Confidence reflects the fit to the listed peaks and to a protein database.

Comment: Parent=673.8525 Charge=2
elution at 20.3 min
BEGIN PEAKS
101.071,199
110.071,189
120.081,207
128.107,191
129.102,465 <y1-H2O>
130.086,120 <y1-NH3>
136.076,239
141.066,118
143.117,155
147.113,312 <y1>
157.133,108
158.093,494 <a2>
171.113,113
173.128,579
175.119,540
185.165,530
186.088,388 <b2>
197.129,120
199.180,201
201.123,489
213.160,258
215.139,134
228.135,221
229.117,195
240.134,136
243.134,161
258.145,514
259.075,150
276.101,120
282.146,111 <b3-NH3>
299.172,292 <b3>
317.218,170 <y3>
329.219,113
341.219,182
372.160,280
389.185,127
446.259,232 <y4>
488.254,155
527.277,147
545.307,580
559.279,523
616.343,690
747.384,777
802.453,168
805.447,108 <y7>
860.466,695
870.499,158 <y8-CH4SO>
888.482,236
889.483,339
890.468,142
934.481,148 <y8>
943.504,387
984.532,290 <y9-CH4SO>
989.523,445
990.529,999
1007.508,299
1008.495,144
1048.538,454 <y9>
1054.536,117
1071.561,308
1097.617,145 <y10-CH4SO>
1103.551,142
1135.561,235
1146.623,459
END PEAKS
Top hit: NALNEM[Oxidation]IVEGIK 99%
Chemical formula: C57H99N15O20S
Theoretical neutral mass: 1345.6912 Da
Error: -0.5 ppm
Matched intensity: 21%
Bond coverage: 7 of 11
Organism: Vibrio cholerae
Observed mass: 1345.690 Da
Order not fixed by the main ion series: N1-A2, M6-V8, G10-I11
Probable co-eluting peptide: IVQMLM[Oxidation]AGAIER/2 at m/z 674.36, with 175.119: y1, 213.160: b2, 341.219: b3, 545.307: y5, 616.343: y6, 1007.508: y9, 1135.561: y10

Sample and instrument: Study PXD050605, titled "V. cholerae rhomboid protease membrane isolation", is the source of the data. Sample: Vibrio cholerae O1 biovar El Tor str. N16961. Membrane fractions of Vibrio cholerae wild type, a glpG deletion mutant and an rssP insertion mutant were compared by label-free proteomics. The aim was to find proteins that need the rhomboid proteases GlpG or RssP for membrane localization. Sample conditions: strain: N16961; material: membrane fraction; fraction: gel band 10. The proteins had been digested by trypsin. The measurements were made on Orbitrap Fusion Lumos.